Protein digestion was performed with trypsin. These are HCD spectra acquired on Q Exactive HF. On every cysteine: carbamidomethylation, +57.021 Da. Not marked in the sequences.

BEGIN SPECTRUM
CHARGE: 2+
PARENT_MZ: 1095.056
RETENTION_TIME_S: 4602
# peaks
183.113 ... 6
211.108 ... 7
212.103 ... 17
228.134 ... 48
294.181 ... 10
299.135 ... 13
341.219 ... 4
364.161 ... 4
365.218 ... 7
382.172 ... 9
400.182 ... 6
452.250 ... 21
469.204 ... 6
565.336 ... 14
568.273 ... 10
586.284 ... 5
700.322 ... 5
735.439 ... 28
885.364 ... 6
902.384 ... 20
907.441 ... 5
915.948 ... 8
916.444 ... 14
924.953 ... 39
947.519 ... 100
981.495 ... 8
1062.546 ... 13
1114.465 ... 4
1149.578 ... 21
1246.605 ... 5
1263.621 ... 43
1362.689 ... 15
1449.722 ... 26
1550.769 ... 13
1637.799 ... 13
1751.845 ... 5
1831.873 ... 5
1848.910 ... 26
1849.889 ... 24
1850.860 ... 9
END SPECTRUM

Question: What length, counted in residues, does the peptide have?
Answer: 21 amino acid residues.

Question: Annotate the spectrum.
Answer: y2 +FK (294.181), y3 +A (365.218), y4 +S (452.250), y5 +L (565.336), y7 +GL (735.439), y9 +PD (947.519), y10 +D (1062.546), y11 +S (1149.578), y12 +N (1263.621), y13 +V (1362.689), y14 +S (1449.722), y15 +T (1550.769), y16 +S (1637.799), y17 +N (1751.845), y18 +P (1848.910), y18^2 (924.953), y19^2 +I (981.495), b2 +LN (228.134), b3 +I (341.219), y12-NH3 (1246.605), y18-NH3 (1831.873), y18-H2O^2 (915.948), y18-NH3^2 (916.444), b2-NH3 (211.108), int(PN) (212.103), int(PNS) (299.135), int(PNST) (400.182), int(PNSTSV) (586.284)

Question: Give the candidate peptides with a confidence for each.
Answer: LNIPNSTSVNSDPDGLLSAFK
Estimated probability: 99%